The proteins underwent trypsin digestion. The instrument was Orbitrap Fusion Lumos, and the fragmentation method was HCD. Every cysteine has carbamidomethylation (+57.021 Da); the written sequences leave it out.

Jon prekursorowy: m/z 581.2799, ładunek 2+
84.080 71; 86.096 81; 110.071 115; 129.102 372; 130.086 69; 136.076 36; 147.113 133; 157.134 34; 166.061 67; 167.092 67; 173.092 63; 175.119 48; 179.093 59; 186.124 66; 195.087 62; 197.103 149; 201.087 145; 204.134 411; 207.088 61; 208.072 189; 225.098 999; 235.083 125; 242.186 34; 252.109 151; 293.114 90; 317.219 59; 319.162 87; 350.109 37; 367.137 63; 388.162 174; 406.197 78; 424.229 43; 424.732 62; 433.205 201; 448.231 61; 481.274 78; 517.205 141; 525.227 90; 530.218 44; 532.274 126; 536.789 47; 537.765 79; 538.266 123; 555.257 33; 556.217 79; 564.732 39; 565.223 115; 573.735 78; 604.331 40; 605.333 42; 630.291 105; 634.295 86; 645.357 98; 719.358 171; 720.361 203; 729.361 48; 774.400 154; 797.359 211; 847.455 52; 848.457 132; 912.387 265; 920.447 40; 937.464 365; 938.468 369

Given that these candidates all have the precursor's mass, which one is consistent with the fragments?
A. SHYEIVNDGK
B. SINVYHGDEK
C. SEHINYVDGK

Option: A; peptide: SHYEIVNDGK. The b and y ions that match come to 14 for A, 2 for B and 4 for C.

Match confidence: very strong, 99%
Matched peaks: immonium K-NH3 at 84.080, immonium L/I at 86.096, immonium H at 110.071, y1-H2O at 129.102, y1-NH3 at 130.086, immonium Y at 136.076, y1 at 147.113, y2-H2O at 186.124, a2 at 197.103, y2 at 204.134, b2-H2O at 207.088, b2 at 225.098, int(YE) at 293.114, y3 at 319.162, b3 at 388.162, int(YEI) at 406.197, y4 at 433.205, b4 at 517.205, y5 at 532.274, y9^2+ at 537.765, b5 at 630.291, y6 at 645.357, b6 at 729.361, y7 at 774.400, y8 at 937.464, y8 isotope at 938.468